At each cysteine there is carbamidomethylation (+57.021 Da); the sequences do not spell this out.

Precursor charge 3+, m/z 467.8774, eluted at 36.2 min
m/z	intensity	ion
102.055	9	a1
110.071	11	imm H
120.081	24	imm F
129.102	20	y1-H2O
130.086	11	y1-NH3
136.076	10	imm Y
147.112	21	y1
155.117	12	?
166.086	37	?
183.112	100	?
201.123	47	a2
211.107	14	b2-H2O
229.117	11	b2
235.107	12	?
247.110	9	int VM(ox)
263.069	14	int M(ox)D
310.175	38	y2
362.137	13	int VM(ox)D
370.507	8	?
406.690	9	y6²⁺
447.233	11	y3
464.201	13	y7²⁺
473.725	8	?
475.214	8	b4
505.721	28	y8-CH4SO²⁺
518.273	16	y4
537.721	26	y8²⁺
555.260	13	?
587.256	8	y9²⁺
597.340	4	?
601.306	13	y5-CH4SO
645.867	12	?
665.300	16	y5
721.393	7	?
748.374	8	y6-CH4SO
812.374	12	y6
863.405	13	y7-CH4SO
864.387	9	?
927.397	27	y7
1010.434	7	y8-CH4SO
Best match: EVVM(ox)DFM(ox)AHYK
Conf.: almost certain, 99%
Also possible: none
Mass error: -0.1 ppm | Share of listed intensity explained: 68% | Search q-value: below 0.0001 | Species: Nasonia vitripennis | Measured neutral mass: 1400.610 Da

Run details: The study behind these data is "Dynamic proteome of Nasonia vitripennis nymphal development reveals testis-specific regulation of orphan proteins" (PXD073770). Origin (species): Nasonia vitripennis. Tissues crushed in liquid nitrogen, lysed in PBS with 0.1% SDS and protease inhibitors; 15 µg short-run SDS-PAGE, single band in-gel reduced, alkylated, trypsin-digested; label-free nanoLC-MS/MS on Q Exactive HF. Proteins were subjected to digestion with trypsin. Spectra were acquired on Q Exactive HF.